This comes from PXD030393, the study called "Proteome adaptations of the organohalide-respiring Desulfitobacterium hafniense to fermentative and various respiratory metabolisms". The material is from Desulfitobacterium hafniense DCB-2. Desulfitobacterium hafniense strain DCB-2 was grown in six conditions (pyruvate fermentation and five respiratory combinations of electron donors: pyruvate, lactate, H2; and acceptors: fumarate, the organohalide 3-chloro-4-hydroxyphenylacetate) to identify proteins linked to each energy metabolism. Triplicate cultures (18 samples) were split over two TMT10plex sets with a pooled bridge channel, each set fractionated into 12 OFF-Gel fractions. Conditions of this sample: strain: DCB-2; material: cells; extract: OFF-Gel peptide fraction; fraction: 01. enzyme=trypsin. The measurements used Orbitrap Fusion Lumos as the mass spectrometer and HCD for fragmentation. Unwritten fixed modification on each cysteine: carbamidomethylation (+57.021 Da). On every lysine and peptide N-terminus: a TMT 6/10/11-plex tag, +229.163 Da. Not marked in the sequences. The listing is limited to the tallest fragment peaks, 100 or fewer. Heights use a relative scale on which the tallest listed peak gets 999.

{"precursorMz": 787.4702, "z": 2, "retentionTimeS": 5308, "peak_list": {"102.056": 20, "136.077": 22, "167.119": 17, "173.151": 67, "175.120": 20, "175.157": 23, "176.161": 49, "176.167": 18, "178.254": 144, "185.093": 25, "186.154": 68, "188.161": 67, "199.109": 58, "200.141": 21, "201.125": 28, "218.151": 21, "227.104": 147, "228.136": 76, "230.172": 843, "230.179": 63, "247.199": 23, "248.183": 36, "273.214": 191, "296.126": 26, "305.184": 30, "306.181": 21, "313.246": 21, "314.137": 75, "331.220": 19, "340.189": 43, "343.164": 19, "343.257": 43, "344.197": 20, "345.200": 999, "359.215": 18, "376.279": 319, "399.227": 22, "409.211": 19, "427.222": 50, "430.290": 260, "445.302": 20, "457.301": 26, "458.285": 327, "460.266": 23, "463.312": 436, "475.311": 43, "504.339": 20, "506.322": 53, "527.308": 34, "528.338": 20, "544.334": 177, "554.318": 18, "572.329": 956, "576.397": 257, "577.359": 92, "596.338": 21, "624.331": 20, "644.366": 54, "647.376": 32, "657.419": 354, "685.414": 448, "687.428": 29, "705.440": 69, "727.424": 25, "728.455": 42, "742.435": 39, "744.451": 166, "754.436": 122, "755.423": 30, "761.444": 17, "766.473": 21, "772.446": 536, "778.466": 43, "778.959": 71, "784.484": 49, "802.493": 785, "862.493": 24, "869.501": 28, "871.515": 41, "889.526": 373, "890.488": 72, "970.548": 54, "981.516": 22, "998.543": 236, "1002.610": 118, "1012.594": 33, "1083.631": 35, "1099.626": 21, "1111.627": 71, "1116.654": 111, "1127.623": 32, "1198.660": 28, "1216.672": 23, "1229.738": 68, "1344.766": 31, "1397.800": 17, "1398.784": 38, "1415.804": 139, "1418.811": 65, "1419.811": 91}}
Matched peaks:
mz,ion
376.279,y1
463.312,y2
576.397,y3
705.440,y4
802.493,y5
889.526,y6
1002.610,y7
1116.654,y8
1229.738,y9
345.200,b1
458.285,b2
572.329,b3
685.414,b4
772.446,b5
869.501,b6
998.543,b7
1111.627,b8
1198.660,b9
445.302,y2-H2O
687.428,y4-H2O
784.484,y5-H2O
871.515,y6-H2O
1099.626,y8-NH3
554.318,b3-H2O
754.436,b5-H2O
755.423,b5-NH3
981.516,b7-NH3
430.290,a2
544.334,a3
657.419,a4
744.451,a5
970.548,a7
1083.631,a8
778.466,precursor-H2O^2+
778.959,precursor-NH3^2+
185.093,int(SP)
199.109,int(PE-CO)
200.141,int(IN-CO)
201.125,int(LS)
227.104,int(PE)
228.136,int(IN)
296.126,int(SPE-H2O)
314.137,int(SPE)
340.189,int(PEI)
427.222,int(LSPE)
102.056,immonium E
230.172,cleaved tag
Interpretation: DINLSPEISK
Est. probability: 99%
Error: +8.2 ppm
Matched intensity: 80%
Backbone bonds with an ion: 9 of 9
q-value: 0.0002
Protein: Acetyl-coenzyme A carboxylase carboxyl transferase subunit alpha (accA, B8FTK8)
Taxon: Desulfitobacterium hafniense
Neutral mass: 1572.926 Da
Residues whose order the peaks leave open: none